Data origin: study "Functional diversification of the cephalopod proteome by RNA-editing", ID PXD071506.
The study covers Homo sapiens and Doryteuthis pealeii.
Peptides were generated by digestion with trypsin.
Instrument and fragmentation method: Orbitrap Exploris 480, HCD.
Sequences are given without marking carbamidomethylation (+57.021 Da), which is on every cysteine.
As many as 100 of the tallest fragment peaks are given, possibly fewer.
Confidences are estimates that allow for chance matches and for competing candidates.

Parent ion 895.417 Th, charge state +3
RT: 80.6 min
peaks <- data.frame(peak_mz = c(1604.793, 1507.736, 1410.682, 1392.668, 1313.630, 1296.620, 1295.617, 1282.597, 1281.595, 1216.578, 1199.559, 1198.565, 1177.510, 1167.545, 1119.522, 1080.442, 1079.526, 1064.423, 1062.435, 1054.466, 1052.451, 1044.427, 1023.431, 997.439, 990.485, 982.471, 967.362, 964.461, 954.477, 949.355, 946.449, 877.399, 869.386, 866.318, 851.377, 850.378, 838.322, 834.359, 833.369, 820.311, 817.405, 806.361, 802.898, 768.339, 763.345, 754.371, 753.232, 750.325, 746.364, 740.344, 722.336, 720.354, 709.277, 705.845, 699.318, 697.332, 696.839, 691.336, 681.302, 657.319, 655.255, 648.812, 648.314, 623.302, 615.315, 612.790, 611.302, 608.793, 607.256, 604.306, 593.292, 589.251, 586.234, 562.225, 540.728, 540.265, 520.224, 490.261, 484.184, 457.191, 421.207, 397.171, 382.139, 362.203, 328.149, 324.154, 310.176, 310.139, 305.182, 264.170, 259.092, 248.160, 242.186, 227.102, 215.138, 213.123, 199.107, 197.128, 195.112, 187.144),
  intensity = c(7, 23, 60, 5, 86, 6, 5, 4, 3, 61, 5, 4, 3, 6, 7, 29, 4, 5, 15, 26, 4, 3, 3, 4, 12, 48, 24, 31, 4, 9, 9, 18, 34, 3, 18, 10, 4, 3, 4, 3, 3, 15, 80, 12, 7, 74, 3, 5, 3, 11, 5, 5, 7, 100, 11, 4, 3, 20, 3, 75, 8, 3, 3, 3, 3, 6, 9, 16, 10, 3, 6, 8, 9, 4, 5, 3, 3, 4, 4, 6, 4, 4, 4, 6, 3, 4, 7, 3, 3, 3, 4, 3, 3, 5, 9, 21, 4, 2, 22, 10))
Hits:
1) TLS[+79.9663]PTEEELPPPPPELADSNQGGTK [0.90]
2) T[+79.9663]LSPTEEELPPPPPELADSNQGGTK [0.10]
Calculated mass: 2683.2266 Da; Bond coverage: 20 of 24; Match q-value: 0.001; Protein match: Discs large (Dlg, A0A8E6P5C4); Measured neutral mass: 2683.229 Da; Order taken from the database: T1-L2, P4-E6, T24-K25
Fragment assignments (first sequence): 248.160: y2, 305.182: y3, 362.203: y4, 490.261: y5, 604.306: y6, 691.336: y7, 806.361: y8, 877.399: y9, 990.485: y10, 1119.522: y11, 1216.578: y12, 608.793: y12++, 1313.630: y13, 657.319: y13++, 1410.682: y14, 705.845: y14++, 1507.736: y15, 754.371: y15++, 1604.793: y16, 802.898: y16++, 215.138: b2, 382.139: b3, 709.277: b6, 838.322: b7, 967.362: b8, 1080.442: b9, 1177.510: b10, 1198.565: y12-H2O, 1199.559: y12-NH3, 1295.617: y13-H2O, 648.314: y13-H2O++, 648.812: y13-NH3++, 1392.668: y14-H2O, 696.839: y14-H2O++, 697.332: y14-NH3++, 197.128: b2-H2O, 562.225: b5-H2O, 611.302: b6-H3PO4, 740.344: b7-H3PO4, 820.311: b7-H2O, 869.386: b8-H3PO4, 949.355: b8-H2O, 982.471: b9-H3PO4, 1062.435: b9-H2O, 1079.526: b10-H3PO4, 187.144: a2, 1052.451: a9, 195.112: internal-PP, 199.107: internal-PT, 227.102: internal-PE, 259.092: internal-EE, 310.139: internal-PTE-H2O, 324.154: internal-PPE, 328.149: internal-PTE, 421.207: internal-PPPE, 457.191: internal-PTEE, 586.234: internal-PTEEE, 615.315: internal-PPPPPE, 623.302: internal-PPELAD, 699.318: internal-PTEEEL, 1296.620: y13-H2O 13C